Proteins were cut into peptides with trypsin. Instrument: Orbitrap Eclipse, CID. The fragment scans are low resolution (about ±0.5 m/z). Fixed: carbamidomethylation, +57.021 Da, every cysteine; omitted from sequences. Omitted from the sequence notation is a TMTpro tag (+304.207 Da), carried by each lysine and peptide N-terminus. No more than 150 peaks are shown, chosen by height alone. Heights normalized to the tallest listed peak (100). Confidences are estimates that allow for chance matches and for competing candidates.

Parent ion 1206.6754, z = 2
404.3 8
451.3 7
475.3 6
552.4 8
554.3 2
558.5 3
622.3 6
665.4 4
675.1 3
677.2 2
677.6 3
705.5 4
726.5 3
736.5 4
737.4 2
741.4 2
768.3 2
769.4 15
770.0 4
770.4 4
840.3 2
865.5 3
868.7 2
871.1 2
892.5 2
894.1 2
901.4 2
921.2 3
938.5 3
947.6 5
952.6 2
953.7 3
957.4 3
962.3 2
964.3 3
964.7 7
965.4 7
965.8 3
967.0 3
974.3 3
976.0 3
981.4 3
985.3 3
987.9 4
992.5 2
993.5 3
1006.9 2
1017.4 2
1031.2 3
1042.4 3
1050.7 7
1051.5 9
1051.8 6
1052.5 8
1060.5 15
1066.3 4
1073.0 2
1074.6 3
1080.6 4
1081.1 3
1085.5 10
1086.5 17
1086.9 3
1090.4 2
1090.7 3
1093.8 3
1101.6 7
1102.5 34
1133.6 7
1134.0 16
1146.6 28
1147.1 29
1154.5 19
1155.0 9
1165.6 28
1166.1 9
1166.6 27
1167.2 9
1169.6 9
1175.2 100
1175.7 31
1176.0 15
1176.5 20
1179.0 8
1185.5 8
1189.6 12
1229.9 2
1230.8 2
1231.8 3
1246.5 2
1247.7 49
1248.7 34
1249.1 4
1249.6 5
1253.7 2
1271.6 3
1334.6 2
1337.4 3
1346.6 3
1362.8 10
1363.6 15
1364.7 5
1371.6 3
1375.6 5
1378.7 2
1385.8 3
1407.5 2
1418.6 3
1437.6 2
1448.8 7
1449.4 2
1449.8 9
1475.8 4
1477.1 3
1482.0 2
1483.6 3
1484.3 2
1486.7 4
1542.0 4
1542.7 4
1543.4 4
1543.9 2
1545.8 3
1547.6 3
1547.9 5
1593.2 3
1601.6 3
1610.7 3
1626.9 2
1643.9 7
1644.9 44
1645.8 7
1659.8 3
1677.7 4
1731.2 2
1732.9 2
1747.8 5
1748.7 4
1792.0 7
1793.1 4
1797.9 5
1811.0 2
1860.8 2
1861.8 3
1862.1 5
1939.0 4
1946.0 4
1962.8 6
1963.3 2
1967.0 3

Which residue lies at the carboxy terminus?
Lysine, written K.

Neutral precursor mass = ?
The calculation (m/z − 1.00728) × 2 returns 2411.336 Da.

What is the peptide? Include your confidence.
VAM(ox)FPAIDPADVEALTK
How sure: 99%

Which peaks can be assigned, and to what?
1247.7 y9 | 1248.7 y9 13C | 1165.6 b8 | 769.4 b4 | 1362.8 y10 | 552.4 y2 | 404.3 b1 | 964.7 y6 | 1448.8 b11 | 1050.7 b7 | 1643.9 y13 | 451.3 y1 | 475.3 b2 | 622.3 b3 | 1547.9 b12 | 1747.8 b14 | 665.4 y3 | 1475.8 y11 | 1748.7 b14 13C | 736.5 y4 | 865.5 y5 | 741.4 a4 | 1626.9 y13-NH3

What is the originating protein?
Phosphoserine aminotransferase (serC, A0A291QAX7), residues 347 to 363.